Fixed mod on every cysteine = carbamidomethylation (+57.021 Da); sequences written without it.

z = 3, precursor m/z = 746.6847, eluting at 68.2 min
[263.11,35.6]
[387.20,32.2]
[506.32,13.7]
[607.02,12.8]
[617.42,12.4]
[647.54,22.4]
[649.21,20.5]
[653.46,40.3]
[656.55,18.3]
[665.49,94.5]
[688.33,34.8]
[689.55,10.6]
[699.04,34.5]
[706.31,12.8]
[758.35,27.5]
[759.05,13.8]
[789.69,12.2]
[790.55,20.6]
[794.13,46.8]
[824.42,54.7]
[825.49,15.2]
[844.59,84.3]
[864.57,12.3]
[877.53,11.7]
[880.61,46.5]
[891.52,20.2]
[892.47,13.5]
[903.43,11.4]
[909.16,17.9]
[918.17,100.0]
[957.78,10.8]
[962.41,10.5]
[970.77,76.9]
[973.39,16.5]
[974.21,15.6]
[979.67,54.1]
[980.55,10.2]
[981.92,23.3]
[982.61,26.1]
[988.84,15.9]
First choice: QFQFTAWPDHGVPEHPTPF (very strong)
Formula: C107H140N26O28 | Calculated monoisotopic mass: 2237.0330 Da | Backbone bonds with an ion: 8 of 18 | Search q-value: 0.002 | Measured neutral mass: 2237.032 Da | Specificity: one end was not made by the enzyme
Peak annotations:
[263.11,35.6] y2
[387.20,32.2] n/a
[506.32,13.7] n/a
[607.02,12.8] n/a
[617.42,12.4] n/a
[647.54,22.4] n/a
[649.21,20.5] n/a
[653.46,40.3] n/a
[656.55,18.3] y12-H2O²⁺
[665.49,94.5] y12²⁺
[688.33,34.8] n/a
[689.55,10.6] n/a
[699.04,34.5] b12-H2O²⁺
[706.31,12.8] b6-NH3
[758.35,27.5] y13²⁺
[759.05,13.8] n/a
[789.69,12.2] n/a
[790.55,20.6] n/a
[794.13,46.8] y14²⁺
[824.42,54.7] y7
[825.49,15.2] y7 isotope
[844.59,84.3] y15²⁺
[864.57,12.3] n/a
[877.53,11.7] n/a
[880.61,46.5] b15-H2O²⁺
[891.52,20.2] b7-H2O
[892.47,13.5] b7-H2O isotope
[903.43,11.4] n/a
[909.16,17.9] y16-H2O²⁺ or b7
[918.17,100.0] y16²⁺
[957.78,10.8] n/a
[962.41,10.5] n/a
[970.77,76.9] n/a
[973.39,16.5] n/a
[974.21,15.6] n/a
[979.67,54.1] b17-H2O²⁺
[980.55,10.2] n/a
[981.92,23.3] y17²⁺
[982.61,26.1] n/a
[988.84,15.9] b17²⁺

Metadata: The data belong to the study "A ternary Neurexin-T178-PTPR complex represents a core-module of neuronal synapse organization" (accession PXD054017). Species listed for the study: Mus musculus and Rattus norvegicus. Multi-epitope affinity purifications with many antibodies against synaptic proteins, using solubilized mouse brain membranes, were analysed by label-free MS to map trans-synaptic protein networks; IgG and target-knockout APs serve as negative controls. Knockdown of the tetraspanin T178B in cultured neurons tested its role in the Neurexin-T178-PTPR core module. Sample details: material: brain membrane fraction; treatment: affinity purification with anti-NRX1-3; method: Orbitrap Elite, CID top10. Digestion enzyme: trypsin. Fragmented by CID. Low-resolution MS/MS; allow 0.5 m/z on fragment masses.